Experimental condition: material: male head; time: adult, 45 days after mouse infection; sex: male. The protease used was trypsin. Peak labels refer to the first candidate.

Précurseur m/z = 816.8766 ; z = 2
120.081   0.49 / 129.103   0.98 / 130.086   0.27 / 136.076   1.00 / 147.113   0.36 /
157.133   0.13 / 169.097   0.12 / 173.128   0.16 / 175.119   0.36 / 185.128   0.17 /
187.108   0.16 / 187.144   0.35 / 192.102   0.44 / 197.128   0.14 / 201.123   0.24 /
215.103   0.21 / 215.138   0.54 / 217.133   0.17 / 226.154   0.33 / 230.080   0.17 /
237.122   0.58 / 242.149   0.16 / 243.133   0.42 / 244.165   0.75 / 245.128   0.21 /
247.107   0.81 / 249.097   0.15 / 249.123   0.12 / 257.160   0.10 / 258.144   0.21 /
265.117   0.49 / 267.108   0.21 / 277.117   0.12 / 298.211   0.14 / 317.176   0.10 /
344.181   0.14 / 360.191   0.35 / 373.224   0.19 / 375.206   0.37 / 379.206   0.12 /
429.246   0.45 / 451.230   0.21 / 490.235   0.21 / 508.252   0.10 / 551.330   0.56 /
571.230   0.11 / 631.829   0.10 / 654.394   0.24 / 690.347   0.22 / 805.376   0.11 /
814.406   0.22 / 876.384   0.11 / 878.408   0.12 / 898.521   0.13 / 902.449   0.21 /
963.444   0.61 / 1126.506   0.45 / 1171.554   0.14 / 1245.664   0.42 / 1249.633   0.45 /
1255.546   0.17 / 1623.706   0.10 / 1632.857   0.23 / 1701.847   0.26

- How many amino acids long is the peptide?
  A total of 14 residues.

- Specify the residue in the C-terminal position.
  Lysine, K.

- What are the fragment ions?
  147.11 = y(1) +K; 244.17 = y(2) +P; 375.21 = y(3) +M; 490.24 = y(4) +D; 690.35 = y(6) +TV; 805.38 = y(7) +D; 963.44 = y(9) +GT; 1126.51 = y(10) +Y; 1255.55 = y(11) +E; 265.12 = b(2) +YT; 129.10 = y(1)-H2O; 130.09 = y(1)-NH3; 226.15 = y(2)-H2O; 247.11 = b(2)-H2O; 360.19 = b(3)-H2O; 237.12 = a(2); 344.18 = int(TLE); 136.08 = imm. Y

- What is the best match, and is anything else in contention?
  {"YTLEYGTDTVDMPK": "99%"}